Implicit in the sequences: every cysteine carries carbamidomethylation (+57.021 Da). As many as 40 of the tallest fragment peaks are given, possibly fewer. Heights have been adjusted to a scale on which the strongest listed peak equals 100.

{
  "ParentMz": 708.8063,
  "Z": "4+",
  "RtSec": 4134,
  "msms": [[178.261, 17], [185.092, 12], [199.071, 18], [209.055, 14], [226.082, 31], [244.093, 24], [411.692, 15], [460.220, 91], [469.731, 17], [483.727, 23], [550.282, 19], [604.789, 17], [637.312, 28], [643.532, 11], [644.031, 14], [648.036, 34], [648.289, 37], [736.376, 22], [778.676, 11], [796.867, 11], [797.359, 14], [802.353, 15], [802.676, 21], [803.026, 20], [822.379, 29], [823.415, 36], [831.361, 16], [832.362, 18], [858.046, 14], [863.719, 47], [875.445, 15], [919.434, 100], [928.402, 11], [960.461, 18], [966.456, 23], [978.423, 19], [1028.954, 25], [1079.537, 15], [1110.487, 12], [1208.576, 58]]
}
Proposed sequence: ENPSANYTTMMKEEMDHSVSPFMR [0.99]
Modifications: none
Molecular formula: C118H182N32O41S4
Share of listed intensity explained: 41%
Cleavages seen: 13 of 23
Species: Mus musculus
Observed mass: 2831.196 Da
Order not shown by the fragments: E1-N2, K12-D16, P21-R24
Fragment annotation: y22 3+ 863.719, y22 4+ 13C 648.289, y7 823.415, y22 4+ 648.036, b2-H2O 226.082, y5 637.312, y17 2+ 1028.954, b2 244.093, y6 736.376, y4 550.282, b9 978.423, y8 960.461, y21 3+ 831.361, y20 3+ 802.353, y18 2+ 1110.487, y19 3+ 778.676, y13 2+ 796.867

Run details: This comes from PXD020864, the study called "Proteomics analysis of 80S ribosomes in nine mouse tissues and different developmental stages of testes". The material is from Mus musculus. Sample conditions: material: kidney; time: adult; extract: 80S ribosome (monosome) proteins. Proteolytic enzyme: trypsin. The spectra come from Orbitrap Fusion Lumos, and fragmentation was by HCD.